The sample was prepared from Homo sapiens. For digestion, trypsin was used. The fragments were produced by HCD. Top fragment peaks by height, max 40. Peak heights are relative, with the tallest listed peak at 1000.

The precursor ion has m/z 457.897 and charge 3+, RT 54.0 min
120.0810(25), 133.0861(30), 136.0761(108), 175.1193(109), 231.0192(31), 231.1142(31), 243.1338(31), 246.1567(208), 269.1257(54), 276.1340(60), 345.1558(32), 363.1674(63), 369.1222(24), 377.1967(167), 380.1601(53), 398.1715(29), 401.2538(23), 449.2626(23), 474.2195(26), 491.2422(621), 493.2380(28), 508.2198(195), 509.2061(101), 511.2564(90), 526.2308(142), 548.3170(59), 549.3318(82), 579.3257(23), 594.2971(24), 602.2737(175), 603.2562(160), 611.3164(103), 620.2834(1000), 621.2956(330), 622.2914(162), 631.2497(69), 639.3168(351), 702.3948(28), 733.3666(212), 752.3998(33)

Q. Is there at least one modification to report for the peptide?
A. No reportable modification.

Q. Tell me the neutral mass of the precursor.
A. In daltons, 1370.669, from (m/z − 1.00728) × 3.

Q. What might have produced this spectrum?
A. QFSYLIENMAR
Match confidence: high, 99%

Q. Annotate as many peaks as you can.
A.
- 120.0810: immonium F
- 136.0761: immonium Y
- 175.1193: y1
- 243.1338: internal IE
- 246.1567: y2
- 276.1340: b2
- 345.1558: b3-H2O
- 363.1674: b3
- 377.1967: y3
- 380.1601: internal FSY-H2O
- 398.1715: internal FSY
- 491.2422: y4
- 508.2198: b4-H2O
- 509.2061: b4-NH3
- 511.2564: internal FSYL
- 526.2308: b4
- 602.2737: y5-H2O
- 603.2562: y5-NH3
- 611.3164: a5
- 620.2834: y5
- 622.2914: b5-NH3
- 639.3168: b5
- 733.3666: y6
- 752.3998: b6

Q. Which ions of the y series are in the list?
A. y1, y2, y3, y4, y5 and y6.

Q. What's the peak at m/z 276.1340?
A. The peak at m/z 276.1340 belongs to b2, i.e. the first 2 residues (QF), charge 1+.

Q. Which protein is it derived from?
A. Small ribosomal subunit protein uS2m (MRPS2, Q9Y399), residues 150 to 160.